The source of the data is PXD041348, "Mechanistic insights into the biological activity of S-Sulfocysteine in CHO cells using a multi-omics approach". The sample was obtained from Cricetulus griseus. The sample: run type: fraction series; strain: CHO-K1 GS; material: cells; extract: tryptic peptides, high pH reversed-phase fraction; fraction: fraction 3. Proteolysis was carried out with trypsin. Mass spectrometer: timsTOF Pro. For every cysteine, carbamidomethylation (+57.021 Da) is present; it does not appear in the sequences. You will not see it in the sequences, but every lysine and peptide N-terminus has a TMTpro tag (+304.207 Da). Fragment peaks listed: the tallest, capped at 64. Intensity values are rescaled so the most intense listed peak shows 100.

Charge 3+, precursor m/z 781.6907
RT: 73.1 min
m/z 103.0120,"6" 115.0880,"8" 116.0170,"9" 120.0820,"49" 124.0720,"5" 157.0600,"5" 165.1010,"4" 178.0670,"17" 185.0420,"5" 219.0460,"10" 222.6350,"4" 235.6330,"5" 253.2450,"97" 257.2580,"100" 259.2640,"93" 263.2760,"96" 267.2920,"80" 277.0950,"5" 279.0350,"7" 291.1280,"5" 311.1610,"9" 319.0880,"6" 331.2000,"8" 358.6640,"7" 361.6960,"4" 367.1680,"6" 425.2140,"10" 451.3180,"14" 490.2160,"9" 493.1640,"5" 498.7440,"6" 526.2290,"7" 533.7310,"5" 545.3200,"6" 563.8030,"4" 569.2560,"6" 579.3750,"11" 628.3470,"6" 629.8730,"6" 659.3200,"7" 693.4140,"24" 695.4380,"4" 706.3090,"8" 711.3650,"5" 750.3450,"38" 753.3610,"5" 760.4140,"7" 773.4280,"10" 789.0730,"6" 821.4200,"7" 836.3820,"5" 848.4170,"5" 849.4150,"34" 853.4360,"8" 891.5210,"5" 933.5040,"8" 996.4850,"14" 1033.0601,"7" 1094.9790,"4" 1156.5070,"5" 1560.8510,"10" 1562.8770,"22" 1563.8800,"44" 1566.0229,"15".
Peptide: NCGNVFCSSCCNQK
Conf.: 99%
Modifications: only the fixed ones | Formula: C81[13C]14H153N25[15N]4O31S4 | Theoretical neutral mass: 2342.0521 Da | Mass error: -0.8 ppm | Matched intensity: 19% | Bond coverage: 8 of 13 | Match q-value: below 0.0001 | Observed mass: 2342.050 Da | Stretches of unproven order: N1-N4, S8-C10
Annotation:
imm F 120.0820
y1 451.3180
y2 579.3750
y3 693.4140
b4 750.3450
a5 821.4200
b5 849.4150
y4 853.4360
b6 996.4850
b7 1156.5070